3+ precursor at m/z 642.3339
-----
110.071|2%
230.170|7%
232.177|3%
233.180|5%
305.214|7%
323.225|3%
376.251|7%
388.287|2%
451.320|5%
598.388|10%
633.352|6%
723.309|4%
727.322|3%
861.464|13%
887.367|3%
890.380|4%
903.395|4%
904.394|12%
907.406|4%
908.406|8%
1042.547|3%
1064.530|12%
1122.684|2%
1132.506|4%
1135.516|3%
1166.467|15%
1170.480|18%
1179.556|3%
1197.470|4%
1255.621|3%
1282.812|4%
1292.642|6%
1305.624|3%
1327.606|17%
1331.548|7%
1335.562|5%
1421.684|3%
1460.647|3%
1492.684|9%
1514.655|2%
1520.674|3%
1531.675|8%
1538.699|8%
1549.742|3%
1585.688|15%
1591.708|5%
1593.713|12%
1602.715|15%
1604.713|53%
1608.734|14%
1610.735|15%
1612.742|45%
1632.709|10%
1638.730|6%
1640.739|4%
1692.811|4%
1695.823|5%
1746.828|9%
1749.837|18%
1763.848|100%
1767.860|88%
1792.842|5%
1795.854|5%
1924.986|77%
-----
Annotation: y1+ +K[+304.2071] 451.32 | y2+ +F 598.39 | y6+ 1042.55 | y7+ +D[+21.9819] 1179.56 | y8+ +I 1292.64 | y9+ +E 1421.68 | y10+ +Q 1549.74 | b1+ +[+304.2071]-A 376.25 | b3+ +QE 633.35 | b9+ 1327.61 | p+ 1924.99 | tag ion 305.21
Candidate: [+304.2071]-AQEIDQSNDFK[+304.2071] with a sodium ion in place of a proton (+21.982 Da) (unlocalised) [0.40] / something else [0.60]
Neutral mass: 1923.980 Da

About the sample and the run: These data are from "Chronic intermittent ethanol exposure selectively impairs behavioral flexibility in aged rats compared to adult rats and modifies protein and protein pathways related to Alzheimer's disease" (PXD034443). The sample analysed here came from Rattus norvegicus. The sample: material: hippocampus; time: aged (70 weeks old at start); tmt mix: ethanol gavage and water gavage rats; fraction: 16. Digested with trypsin. The peptides were measured on Q Exactive HF.